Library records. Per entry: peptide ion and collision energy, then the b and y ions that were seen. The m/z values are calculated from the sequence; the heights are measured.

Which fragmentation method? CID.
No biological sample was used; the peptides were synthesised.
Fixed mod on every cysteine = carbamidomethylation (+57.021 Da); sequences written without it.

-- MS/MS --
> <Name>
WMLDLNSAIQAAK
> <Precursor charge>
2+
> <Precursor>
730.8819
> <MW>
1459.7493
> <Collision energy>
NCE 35
218.150(3) "y2"
289.187(6) "y3"
301.187(2) "y6(2+)"
318.127(25) "b2"
417.246(17) "y4"
431.211(10) "b3"
458.267(1) "y9(2+)"
515.780(1) "y10(2+)"
530.330(16) "y5"
546.238(18) "b4"
572.322(9) "y11(2+)"
601.367(12) "y6"
637.842(4) "y12(2+)"
659.322(17) "b5"
688.399(28) "y7"
773.365(7) "b6"
802.442(62) "y8"
860.397(3) "b7"
915.526(31) "y9"
931.434(5) "b8"
1030.553(55) "y10"
1044.518(10) "b9"
1143.637(100) "y11"
1172.577(6) "b10"
1243.614(5) "b11"
1274.677(4) "y12"
1314.651(8) "b12"

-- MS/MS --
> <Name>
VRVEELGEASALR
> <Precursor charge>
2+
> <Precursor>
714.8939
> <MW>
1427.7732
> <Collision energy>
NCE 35
256.177(13) "b2"
288.203(2) "y2"
323.680(2) "y6(2+)"
352.190(2) "y7(2+)"
355.245(12) "b3"
359.240(7) "y3"
392.222(2) "b7(2+)"
446.272(7) "y4"
473.254(3) "y9(2+)"
484.288(46) "b4"
492.261(4) "b9(2+)"
517.309(100) "y5"
535.777(6) "b10(2+)"
537.775(1) "y10(2+)"
571.296(1) "b11(2+)"
587.309(3) "y11(2+)"
613.330(54) "b5"
627.838(5) "b12(2+)"
646.352(9) "y6"
665.360(11) "y12(2+)"
703.373(59) "y7"
726.414(13) "b6"
783.436(15) "b7"
816.457(81) "y8"
912.479(84) "b8"
945.500(67) "y9"
983.516(13) "b9"
1070.548(12) "b10"
1074.543(28) "y10"
1141.585(28) "b11"
1173.611(69) "y11"
1254.669(46) "b12"

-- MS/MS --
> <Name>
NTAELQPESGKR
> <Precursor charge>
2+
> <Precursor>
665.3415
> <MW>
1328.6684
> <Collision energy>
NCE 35
216.098(8) "b2"
287.135(4) "b3"
303.214(1) "y2"
337.185(1) "y6(2+)"
360.235(1) "y3"
401.214(1) "y7(2+)"
416.178(16) "b4"
447.267(17) "y4"
457.756(2) "y8(2+)"
522.278(3) "y9(2+)"
529.262(15) "b5"
557.796(26) "y10(2+)"
576.310(3) "y5"
578.286(1) "b11(2+)"
608.320(5) "y11(2+)"
657.320(25) "b6"
673.363(100) "y6"
754.373(1) "b7"
801.421(41) "y7"
883.416(2) "b8"
914.505(30) "y8"
970.448(1) "b9"
1027.469(1) "b10"
1043.548(17) "y9"
1114.585(12) "y10"
1155.564(2) "b11"
1215.633(1) "y11"

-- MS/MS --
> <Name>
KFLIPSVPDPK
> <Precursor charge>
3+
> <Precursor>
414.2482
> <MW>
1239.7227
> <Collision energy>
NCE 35
122.586(1) "y2(2+)"
138.589(1) "b2(2+)"
147.113(1) "y1"
180.100(1) "y3(2+)"
195.131(1) "b3(2+)"
228.626(1) "y4(2+)"
244.166(100) "y2"
251.673(1) "b4(2+)"
276.171(1) "b2"
278.160(1) "y5(2+)"
300.199(2) "b5(2+)"
343.715(2) "b6(2+)"
359.193(1) "y3"
389.255(4) "b3"
426.745(7) "y8(2+)"
441.776(1) "b8(2+)"
456.245(67) "y4"
483.287(1) "y9(2+)"
502.339(30) "b4"
547.816(4) "b10(2+)"
555.314(3) "y5"
556.821(1) "y10(2+)"
599.392(1) "b5"
642.346(3) "y6"
686.424(7) "b6"
739.398(2) "y7"
785.492(11) "b7"
852.483(1) "y8"
882.545(1) "b8"
965.567(1) "y9"
997.572(1) "b9"

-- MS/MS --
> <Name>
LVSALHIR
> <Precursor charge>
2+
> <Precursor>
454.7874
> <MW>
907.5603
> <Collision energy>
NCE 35
175.119(3) "y1"
213.160(16) "b2"
269.677(2) "y4(2+)"
288.203(6) "y2"
300.192(4) "b3"
305.195(1) "y5(2+)"
311.190(1) "b6(2+)"
348.711(66) "y6(2+)"
371.229(2) "b4"
398.245(11) "y7(2+)"
425.262(16) "y3"
484.313(3) "b5"
538.346(13) "y4"
609.383(9) "y5"
621.372(5) "b6"
696.415(100) "y6"
734.456(5) "b7"
795.484(2) "y7"

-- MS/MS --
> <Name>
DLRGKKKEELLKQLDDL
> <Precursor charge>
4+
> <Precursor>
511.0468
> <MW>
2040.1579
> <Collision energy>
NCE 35
193.113(1) "b3(2+)"
221.624(1) "b4(2+)"
229.118(2) "b2"
233.482(1) "b6(3+)"
247.129(8) "y2"
276.180(1) "b7(3+)"
285.672(1) "b5(2+)"
319.194(1) "b8(3+)"
349.719(1) "b6(2+)"
362.156(3) "y3"
362.208(3) "b9(3+)"
366.200(1) "y6(2+)"
385.219(1) "b3"
399.903(10) "b10(3+)"
413.767(2) "b7(2+)"
422.742(2) "y7(2+)"
437.598(28) "b11(3+)"
442.241(1) "b4"
448.585(1) "y11(3+)"
475.240(1) "y4"
478.288(73) "b8(2+)"
480.296(4) "b12(3+)"
522.982(4) "b13(3+)"
533.982(1) "y13(3+)"
542.809(2) "b9(2+)"
570.336(1) "b5"
599.019(41) "b15(3+)"
599.351(100) "b10(2+)"
603.298(1) "y5"
605.023(1) "y15(3+)"
608.327(1) "y10(2+)"
642.718(1) "y16(3+)"
655.893(8) "b11(2+)"
672.374(1) "y11(2+)"
698.431(1) "b6"
719.941(2) "b12(2+)"
731.393(4) "y6"
736.422(1) "y12(2+)"
783.970(1) "b13(2+)"
800.469(1) "y13(2+)"
826.526(1) "b7"
840.512(1) "b14(2+)"
844.477(1) "y7"
898.025(1) "b15(2+)"
955.539(1) "b16(2+)"
955.568(1) "b8"
957.562(1) "y8"
1084.611(1) "b9"
1086.604(1) "y9"
1197.695(1) "b10"

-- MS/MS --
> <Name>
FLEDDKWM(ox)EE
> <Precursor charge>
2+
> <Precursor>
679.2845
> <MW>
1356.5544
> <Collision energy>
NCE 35
261.160(29) "b2"
277.103(10) "y2"
390.202(10) "b3"
424.138(11) "y3"
427.173(1) "y6(2+)"
467.719(1) "b7(2+)"
484.687(1) "y7(2+)"
505.229(11) "b4"
541.237(6) "b8(2+)"
549.208(10) "y8(2+)"
605.750(61) "y9(2+)"
605.758(61) "b9(2+)"
610.218(14) "y4"
620.256(14) "b5"
738.313(12) "y5"
748.351(11) "b6"
853.340(19) "y6"
934.430(14) "b7"
968.367(43) "y7"
1081.466(56) "b8"
1097.409(100) "y8"
1210.493(13) "y9"
1210.509(13) "b9"

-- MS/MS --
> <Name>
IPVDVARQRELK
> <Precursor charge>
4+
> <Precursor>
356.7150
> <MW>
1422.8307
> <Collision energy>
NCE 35
130.602(2) "y2(2+)"
147.113(2) "y1"
182.452(1) "y4(3+)"
195.123(1) "y3(2+)"
211.144(6) "b2"
225.138(1) "y5(3+)"
260.197(10) "y2"
273.174(1) "y4(2+)"
277.172(1) "y6(3+)"
310.213(1) "b3"
333.873(45) "y8(3+)"
337.203(1) "y5(2+)"
345.873(2) "b9(3+)"
372.216(3) "y9(3+)"
376.227(1) "b7(2+)"
389.239(10) "y3"
405.239(100) "y10(3+)"
425.239(8) "b4"
426.582(5) "b11(3+)"
440.256(1) "b8(2+)"
450.772(1) "y7(2+)"
500.307(4) "y8(2+)"
518.307(1) "b9(2+)"
524.308(1) "b5"
545.341(1) "y4"
557.820(42) "y9(2+)"
582.828(4) "b10(2+)"
595.345(1) "b6"
607.354(8) "y10(2+)"
639.370(1) "b11(2+)"
673.399(1) "y5"

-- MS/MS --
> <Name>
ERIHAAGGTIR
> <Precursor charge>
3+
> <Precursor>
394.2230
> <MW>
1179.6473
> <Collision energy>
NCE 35
175.119(5) "y1"
195.129(1) "y3(2+)"
200.121(1) "b3(2+)"
223.640(1) "y4(2+)"
252.150(4) "y5(2+)"
268.651(55) "b4(2+)"
286.151(3) "b2"
287.669(22) "y6(2+)"
288.203(4) "y2"
304.169(63) "b5(2+)"
323.188(5) "y7(2+)"
339.688(45) "b6(2+)"
396.709(1) "b8(2+)"
399.235(2) "b3"
446.272(15) "y4"
447.233(7) "b9(2+)"
448.259(3) "y9(2+)"
503.294(100) "y5"
526.310(1) "y10(2+)"
536.294(41) "b4"
574.331(55) "y6"
607.331(6) "b5"
645.368(14) "y7"
678.368(1) "b6"
735.390(1) "b7"
782.427(1) "y8"
792.411(1) "b8"
893.459(1) "b9"
895.511(1) "y9"